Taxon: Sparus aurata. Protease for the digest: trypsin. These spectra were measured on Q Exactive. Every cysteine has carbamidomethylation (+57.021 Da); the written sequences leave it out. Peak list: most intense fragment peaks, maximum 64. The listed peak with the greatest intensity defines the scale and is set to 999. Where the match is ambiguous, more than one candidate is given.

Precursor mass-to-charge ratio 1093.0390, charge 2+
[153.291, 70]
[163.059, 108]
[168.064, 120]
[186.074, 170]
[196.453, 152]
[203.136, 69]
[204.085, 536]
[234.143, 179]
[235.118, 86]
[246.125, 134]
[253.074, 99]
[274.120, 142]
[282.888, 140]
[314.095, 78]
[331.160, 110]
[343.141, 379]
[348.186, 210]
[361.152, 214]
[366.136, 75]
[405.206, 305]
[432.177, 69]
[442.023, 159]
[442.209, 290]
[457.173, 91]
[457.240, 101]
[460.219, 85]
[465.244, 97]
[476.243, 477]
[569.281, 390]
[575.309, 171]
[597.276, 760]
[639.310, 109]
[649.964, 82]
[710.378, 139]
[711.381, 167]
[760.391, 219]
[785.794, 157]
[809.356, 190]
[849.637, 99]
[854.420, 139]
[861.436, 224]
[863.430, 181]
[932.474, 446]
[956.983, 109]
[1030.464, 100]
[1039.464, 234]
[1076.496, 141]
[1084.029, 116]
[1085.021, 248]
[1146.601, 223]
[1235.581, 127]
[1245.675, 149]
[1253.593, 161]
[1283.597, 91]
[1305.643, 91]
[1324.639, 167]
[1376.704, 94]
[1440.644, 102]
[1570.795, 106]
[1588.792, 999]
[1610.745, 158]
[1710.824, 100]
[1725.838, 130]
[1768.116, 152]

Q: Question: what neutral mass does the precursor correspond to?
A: 2184.063 Da, calculated as (m/z − 1.00728) × 2.

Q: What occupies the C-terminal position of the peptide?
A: Lysine, i.e. K.

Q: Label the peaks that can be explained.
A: 234.143 -> y2, 235.118 -> int HP, 246.125 -> a2, 274.120 -> b2, 331.160 -> y3-NH3, 343.141 -> b3-H2O, 348.186 -> y3, 361.152 -> b3, 405.206 -> y4, 442.209 -> b4-H2O, 460.219 -> b4, 476.243 -> y5, 569.281 -> a5, 575.309 -> y6, 597.276 -> b5, 760.391 -> y8, 809.356 -> b7, 854.420 -> y17-H2O++, 861.436 -> y9, 863.430 -> y17++, 932.474 -> y10, 1039.464 -> b9, 1084.029 -> p-H2O++, 1146.601 -> y12, 1235.581 -> b11-H2O, 1245.675 -> y13, 1253.593 -> b11, 1324.639 -> b12, 1376.704 -> y14, 1588.792 -> y16, 1610.745 -> b15, 1725.838 -> y17

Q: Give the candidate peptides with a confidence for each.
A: CLSVHPDMVTIATGQVAGNSK
ID confidence: 99%
Other contenders: nothing close

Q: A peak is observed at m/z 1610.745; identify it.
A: The ion b15 gives the peak at m/z 1610.745; it corresponds to the first 15 residues (CLSVHPDMVTIATGQ), charge 1+.

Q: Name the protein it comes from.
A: EMAP like 2 (EML2, A0A671WED7), residues 260 to 280.

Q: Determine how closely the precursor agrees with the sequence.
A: With a calculated m/z of 1093.0406, the error comes to -1.5 ppm.